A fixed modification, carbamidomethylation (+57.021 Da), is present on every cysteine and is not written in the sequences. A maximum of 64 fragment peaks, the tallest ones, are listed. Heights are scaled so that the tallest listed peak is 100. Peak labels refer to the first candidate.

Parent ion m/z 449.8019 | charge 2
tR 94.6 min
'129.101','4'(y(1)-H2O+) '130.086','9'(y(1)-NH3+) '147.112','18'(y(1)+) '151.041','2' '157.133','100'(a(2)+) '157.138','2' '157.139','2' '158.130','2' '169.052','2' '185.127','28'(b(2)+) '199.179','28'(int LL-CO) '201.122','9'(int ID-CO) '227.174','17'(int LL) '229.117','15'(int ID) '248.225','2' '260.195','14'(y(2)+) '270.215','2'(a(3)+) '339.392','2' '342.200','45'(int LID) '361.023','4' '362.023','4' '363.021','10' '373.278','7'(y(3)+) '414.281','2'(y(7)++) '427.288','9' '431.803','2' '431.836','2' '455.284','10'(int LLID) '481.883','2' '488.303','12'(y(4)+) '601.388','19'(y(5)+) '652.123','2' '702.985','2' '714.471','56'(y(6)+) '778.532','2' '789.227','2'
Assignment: ALLIDLIK, probability 99%
Modified residues: none
Molecular formula: C43H79N9O11
Precursor error: -0.7 ppm
Matched intensity: 88%
Bonds covered: 7 of 7
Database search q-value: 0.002
Protein's organism: Brugia malayi
Measured neutral mass: 897.589 Da
Residues the ladder does not order: none

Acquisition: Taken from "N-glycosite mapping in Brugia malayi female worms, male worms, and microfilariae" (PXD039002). The sample derives from Brugia malayi. Proteins were cut into peptides with trypsin. MS instrument: Q Exactive | fragmentation: HCD.